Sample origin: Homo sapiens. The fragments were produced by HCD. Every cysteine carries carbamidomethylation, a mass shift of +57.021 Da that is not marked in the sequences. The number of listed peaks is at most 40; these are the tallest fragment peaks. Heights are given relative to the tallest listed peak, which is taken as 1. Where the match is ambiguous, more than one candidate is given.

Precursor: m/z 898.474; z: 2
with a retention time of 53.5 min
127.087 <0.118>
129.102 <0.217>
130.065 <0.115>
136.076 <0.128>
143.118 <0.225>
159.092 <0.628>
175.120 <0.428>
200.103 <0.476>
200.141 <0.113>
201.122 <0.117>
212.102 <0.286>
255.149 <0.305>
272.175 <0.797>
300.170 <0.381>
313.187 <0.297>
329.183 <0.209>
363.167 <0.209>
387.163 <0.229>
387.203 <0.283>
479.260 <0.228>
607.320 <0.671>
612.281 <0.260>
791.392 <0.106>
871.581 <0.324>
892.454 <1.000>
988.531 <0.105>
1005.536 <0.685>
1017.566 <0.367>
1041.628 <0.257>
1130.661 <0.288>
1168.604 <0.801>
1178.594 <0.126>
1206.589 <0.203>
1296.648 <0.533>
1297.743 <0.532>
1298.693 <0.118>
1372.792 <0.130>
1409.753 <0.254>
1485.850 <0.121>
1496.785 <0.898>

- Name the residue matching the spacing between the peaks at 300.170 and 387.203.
  A residue mass of 87.032, that of serine (S), matches the observed gap of 87.033.

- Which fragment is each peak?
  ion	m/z
y1	175.120
y5	607.320
y8	892.454
y9	1005.536
y10	1168.604
y11	1296.648
y12	1409.753
y13	1496.785
b2	300.170
b3	387.203
a2	272.175
internal LS	201.122
internal SLQ	329.183
imm Y	136.076
imm W	159.092

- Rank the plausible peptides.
  WLSLQYLGLDGFVER
Probability correct: 99%
Close rivals: none in contention